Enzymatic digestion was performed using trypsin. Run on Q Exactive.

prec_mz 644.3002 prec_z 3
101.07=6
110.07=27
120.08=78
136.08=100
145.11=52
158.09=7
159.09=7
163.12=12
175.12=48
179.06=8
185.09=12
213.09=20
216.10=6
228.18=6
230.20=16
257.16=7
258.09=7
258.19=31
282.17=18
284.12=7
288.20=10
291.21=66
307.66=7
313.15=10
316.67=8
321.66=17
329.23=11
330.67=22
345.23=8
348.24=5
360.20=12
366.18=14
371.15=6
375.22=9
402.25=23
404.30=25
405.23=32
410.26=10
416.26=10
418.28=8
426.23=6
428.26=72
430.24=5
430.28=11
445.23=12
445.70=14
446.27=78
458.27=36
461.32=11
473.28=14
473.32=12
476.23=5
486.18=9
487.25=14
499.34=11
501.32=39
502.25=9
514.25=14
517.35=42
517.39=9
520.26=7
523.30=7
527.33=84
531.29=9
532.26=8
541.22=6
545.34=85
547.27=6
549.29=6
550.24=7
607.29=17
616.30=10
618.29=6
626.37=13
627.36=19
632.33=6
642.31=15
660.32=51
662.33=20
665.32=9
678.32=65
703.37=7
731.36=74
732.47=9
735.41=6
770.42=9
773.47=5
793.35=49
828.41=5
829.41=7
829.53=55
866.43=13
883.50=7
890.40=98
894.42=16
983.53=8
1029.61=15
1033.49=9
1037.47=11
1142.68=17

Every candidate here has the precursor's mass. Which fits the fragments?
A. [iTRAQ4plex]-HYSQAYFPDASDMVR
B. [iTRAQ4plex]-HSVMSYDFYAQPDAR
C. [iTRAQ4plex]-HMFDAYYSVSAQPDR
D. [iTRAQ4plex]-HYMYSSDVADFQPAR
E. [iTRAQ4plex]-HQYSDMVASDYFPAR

Option A: [iTRAQ4plex]-HYSQAYFPDASDMVR.

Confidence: 99%
Explained peaks:
ion	m/z
Q immonium	101.07
H immonium	110.07
F immonium	120.08
Y immonium	136.08
cleaved tag	145.11
y(1)-NH3	158.09
y(1)	175.12
int. PD-CO	185.09
int. PD	213.09
int. SQ	216.10
y(2)-NH3	257.16
b(1)	282.17
int. PDA	284.12
b(4)-H2O^2	321.66
b(4)^2	330.67
b(5)^2	366.18
int. PDAS	371.15
y(3)	405.23
b(2)	445.23
y(8)^2	445.70
int. PDASD	486.18
b(3)-H2O	514.25
y(4)	520.26
b(3)	532.26
y(5)	607.29
b(9)-H2O^2	618.29
a(4)	632.33
b(4)-H2O	642.31
b(4)	660.32
y(6)	678.32
a(5)	703.37
b(5)	731.36
y(7)	793.35
a(6)	866.43
y(8)	890.40
b(6)	894.42
y(9)	1037.47